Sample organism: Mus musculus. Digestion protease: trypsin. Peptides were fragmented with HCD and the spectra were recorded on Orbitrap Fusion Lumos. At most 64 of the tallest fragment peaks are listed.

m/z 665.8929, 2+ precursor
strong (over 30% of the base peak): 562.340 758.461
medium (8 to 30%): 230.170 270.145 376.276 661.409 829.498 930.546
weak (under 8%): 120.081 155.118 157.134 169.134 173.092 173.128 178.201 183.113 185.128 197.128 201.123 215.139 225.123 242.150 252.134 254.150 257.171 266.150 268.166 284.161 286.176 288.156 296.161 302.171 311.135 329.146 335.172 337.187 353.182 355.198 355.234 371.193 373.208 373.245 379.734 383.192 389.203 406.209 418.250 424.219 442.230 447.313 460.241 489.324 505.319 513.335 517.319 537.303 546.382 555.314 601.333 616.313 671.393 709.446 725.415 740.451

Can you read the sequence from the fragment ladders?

For precursor m/z 665.8929 and charge 2+: neutral mass 1329.771 Da.

y ladder from the C-terminus, baseline water + proton = 19.018:
y1 376.276: +357.258 = K(+229.16)
y2 505.319: +129.043 = E
y3 562.340: +57.021 = G
y4 661.409: +99.069 = V
y5 758.461: +97.052 = P
y6 829.498: +71.037 = A
y7 930.546: +101.048 = T
Subtract the last y ion from the whole peptide (MH+): 400.23 = a gap that this step does not resolve

b series, N-terminal residue first, counted from a proton (1.007):
b2 201.123: +200.116 = a gap that may be L/I + S, or T + V (this step gives no order)
b3 288.156: +87.033 = S

From b 288.156, y 930.546 and the neutral mass: 113.08 = L/I

From these steps alone: <200.116>SLTAPVGEK[TMT6plex]. L = Leu or Ile.

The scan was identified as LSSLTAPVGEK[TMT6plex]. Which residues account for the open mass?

The gap of 200.116 is LS, calculated 200.116.
The whole peptide comes to 1329.771 Da, against 1329.771 measured.

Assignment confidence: firm, 99%
Explained peaks:
ion	m/z
int. PV-CO	169.134
int. TA	173.092
a2	173.128
b2-H2O	183.113
int. PV	197.128
b2	201.123
int. LT	215.139
cleaved tag	230.170
int. PVG	254.150
int. APV	268.166
b3-H2O	270.145
int. SLT-H2O	284.161
int. LTA	286.176
b3	288.156
int. SLT	302.171
int. SLTA	373.208
y1	376.276
y5^2	379.734
int. PVGE	383.192
int. SSLT	389.203
y2	505.319
b6-H2O	555.314
y3	562.340
y4	661.409
y5-H2O	740.451
y5	758.461
y6	829.498
y7	930.546